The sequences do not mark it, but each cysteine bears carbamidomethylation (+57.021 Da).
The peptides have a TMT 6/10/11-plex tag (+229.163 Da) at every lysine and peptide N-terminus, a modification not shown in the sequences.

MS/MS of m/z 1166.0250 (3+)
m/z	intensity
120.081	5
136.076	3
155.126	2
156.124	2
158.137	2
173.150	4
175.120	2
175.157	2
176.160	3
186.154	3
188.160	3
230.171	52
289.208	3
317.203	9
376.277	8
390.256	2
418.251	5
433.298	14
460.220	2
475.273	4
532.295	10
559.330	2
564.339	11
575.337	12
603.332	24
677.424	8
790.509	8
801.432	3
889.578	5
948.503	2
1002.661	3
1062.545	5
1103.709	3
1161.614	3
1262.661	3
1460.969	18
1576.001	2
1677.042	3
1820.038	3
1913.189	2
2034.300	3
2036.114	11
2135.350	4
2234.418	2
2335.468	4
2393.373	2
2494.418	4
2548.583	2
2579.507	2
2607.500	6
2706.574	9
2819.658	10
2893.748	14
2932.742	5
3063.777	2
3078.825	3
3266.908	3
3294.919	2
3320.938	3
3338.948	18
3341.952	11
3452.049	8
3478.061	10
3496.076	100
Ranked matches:
1. STGGAPTFNVTVTKTDKTLVLLMGK | secure, 99%
Modifications: only the fixed ones | Formula: C146[13C]16H275N33[15N]4O44S | Calculated mass: 3495.0558 Da | Error: -0.7 ppm | Explained intensity: 83% | Measured neutral mass: 3495.053 Da | Stretches of unproven order: P6-T7
Marked peaks: 376.277 = y1, 433.298 = y2, 564.339 = y3, 677.424 = y4, 790.509 = y5, 889.578 = y6, 1002.661 = y7, 1103.709 = y8, 1460.969 = y9, 1576.001 = y10, 1677.042 = y11, 2034.300 = y12, 2135.350 = y13, 2234.418 = y14, 2335.468 = y15, 2548.583 = y17, 2893.748 = y20, 3078.825 = y23, 317.203 = b1, 418.251 = b2, 475.273 = b3, 532.295 = b4, 603.332 = b5, 801.432 = b7, 948.503 = b8, 1062.545 = b9, 1161.614 = b10, 1262.661 = b11, 1820.038 = b14, 2036.114 = b16, 2393.373 = b17, 2494.418 = b18, 2607.500 = b19, 2706.574 = b20, 2819.658 = b21, 2932.742 = b22, 3063.777 = b23, 289.208 = a1, 390.256 = a2, 575.337 = a5, 2579.507 = a19, 3496.076 = p, 460.220 = internal PTFN, 120.081 = imm F, 230.171 = whole tag

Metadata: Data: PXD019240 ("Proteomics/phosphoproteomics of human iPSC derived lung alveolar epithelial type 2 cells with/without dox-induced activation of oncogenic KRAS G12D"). The analysed material came from Homo sapiens. Sample conditions: strain: iPSC line with NKX2-1 GFP and SFTPC tdTomato reporters; material: iPSC-derived alveolar epithelial type 2 cells; genotype: doxycycline-inducible KRAS G12D in AAVS1; extract: whole proteome; tmt mix: doxycycline vs vehicle. Peptides were generated by digestion with trypsin. The experiment used Q Exactive HF-X as its mass spectrometer. Processing: isotope clusters collapsed and converted to charge 1; other peaks left as measured.